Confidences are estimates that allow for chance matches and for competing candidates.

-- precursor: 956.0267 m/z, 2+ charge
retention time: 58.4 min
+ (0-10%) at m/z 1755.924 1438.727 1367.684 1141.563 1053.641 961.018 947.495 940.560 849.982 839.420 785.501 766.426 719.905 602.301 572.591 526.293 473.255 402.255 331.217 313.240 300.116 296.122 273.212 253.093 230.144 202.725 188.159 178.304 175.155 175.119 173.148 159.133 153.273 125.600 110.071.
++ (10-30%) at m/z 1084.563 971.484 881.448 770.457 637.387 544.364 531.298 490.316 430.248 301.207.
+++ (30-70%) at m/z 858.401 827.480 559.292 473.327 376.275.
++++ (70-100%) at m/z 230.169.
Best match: [TMT6plex]-AEEPSDLIGPEAPK[TMT6plex]
Conf.: confident
Other contenders: n/a
PTMs: a TMT 6/10/11-plex tag on the N-terminus and a TMT 6/10/11-plex tag on K14
Elemental formula: C79[13C]8H141N17[15N]2O28
Monoisotopic mass: 1910.0403 Da
Matched intensity: 72%
Bond coverage: 10 of 13
Identified fragments:
mz,ion
230.169,whole tag
473.327,y2
858.401,b6
376.275,y1
559.292,b3
827.480,y6
430.248,b2
971.484,b7
544.364,y3
1084.563,b8
531.298,a3
770.457,y5
301.207,b1
940.560,y7
273.212,a1
1438.727,b12
402.255,a2
1367.684,b11
1053.641,y8
300.116,int PSD

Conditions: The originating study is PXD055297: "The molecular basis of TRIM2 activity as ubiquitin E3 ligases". The study covers Homo sapiens and Mus musculus. The sample: method: TMT isobaric labelling, high pH reversed-phase fractionation, nanoLC-MS/MS DDA; fraction: fraction 7. The enzyme used for digestion was trypsin. Fragmented using HCD.